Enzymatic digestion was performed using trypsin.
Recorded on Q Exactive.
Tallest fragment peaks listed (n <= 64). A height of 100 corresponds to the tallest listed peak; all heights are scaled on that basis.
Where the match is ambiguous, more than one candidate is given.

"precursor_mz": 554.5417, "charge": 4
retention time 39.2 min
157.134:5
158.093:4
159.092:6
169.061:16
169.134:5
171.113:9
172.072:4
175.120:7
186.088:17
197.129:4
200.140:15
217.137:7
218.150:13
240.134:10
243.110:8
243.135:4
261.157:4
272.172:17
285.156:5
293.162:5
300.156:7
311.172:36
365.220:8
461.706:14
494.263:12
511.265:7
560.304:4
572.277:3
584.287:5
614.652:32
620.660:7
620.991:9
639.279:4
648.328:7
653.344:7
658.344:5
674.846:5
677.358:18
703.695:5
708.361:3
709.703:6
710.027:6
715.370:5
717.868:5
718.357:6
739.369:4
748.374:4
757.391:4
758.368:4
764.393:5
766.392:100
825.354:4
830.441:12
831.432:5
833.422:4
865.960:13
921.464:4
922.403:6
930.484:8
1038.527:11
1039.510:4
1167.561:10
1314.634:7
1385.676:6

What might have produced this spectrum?
ANGLEAKPEQIRAEVDEFAK (prob. 99%)

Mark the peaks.
- y2, 218.150
- y3, 365.220
- y4, 494.263
- y6, 708.361
- y11²⁺, 653.344
- y12²⁺, 717.868
- y13²⁺, 766.392
- y13³⁺, 511.265
- y14²⁺, 830.441
- y15²⁺, 865.960
- y16²⁺, 930.484
- y16³⁺, 620.660
- y17³⁺, 658.344
- y18³⁺, 677.358
- y19³⁺, 715.370
- b2, 186.088
- b3, 243.110
- b10, 1038.527
- y2-H2O, 200.140
- y13-H2O²⁺, 757.391
- b2-NH3, 169.061
- b8-NH3, 764.393
- a2, 158.093
- internal GL, 171.113
- internal NG, 172.072
- internal LE, 243.135
- internal NGL, 285.156
- internal GLE, 300.156
- y16³⁺ 13C, 620.991